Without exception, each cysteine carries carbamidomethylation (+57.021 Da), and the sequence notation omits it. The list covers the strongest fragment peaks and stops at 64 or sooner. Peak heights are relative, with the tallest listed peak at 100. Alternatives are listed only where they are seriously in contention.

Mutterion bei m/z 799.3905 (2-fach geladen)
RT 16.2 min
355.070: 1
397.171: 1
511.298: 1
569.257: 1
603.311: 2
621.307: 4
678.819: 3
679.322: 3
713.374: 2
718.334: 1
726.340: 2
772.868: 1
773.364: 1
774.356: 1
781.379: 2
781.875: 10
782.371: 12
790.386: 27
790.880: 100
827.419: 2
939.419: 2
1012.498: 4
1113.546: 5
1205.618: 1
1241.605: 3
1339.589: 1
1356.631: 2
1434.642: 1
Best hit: QIDGATGQNAMNHIK - very strong, 99%
PTMs: none | Elemental formula: C65H108N22O23S | Calculated mass: 1596.7678 Da | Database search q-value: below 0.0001 | Precursor neutral mass: 1596.766 Da | Stretches of unproven order: Q1-I2, G4-A5, G7-Q8, A10-M11, N12-I14
Peak assignments:
397.17,b4-NH3
511.30,y4
569.26,b6-NH3
621.31,y12++
678.82,y13++
679.32,y13++ isotope
713.37,y6
726.34,b14++
790.39,precursor-H2O++
790.88,precursor-NH3++
827.42,y7
939.42,b10-NH3
1012.50,y9
1113.55,y10
1241.61,y12
1356.63,y13
1434.64,b14-NH3

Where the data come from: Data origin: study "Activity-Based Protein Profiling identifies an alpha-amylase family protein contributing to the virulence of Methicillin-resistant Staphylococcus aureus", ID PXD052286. The sample was sourced from Staphylococcus aureus. The sample: strain: USA300 JE2; material: cells; medium: tryptic soy agar with 100 mM MgCl2; time: 24 h growth; extract: streptavidin enrichment of probe-labelled proteins. Proteins were subjected to digestion with trypsin. Mass spectrometer: LTQ Orbitrap. Fragmentation method: CID.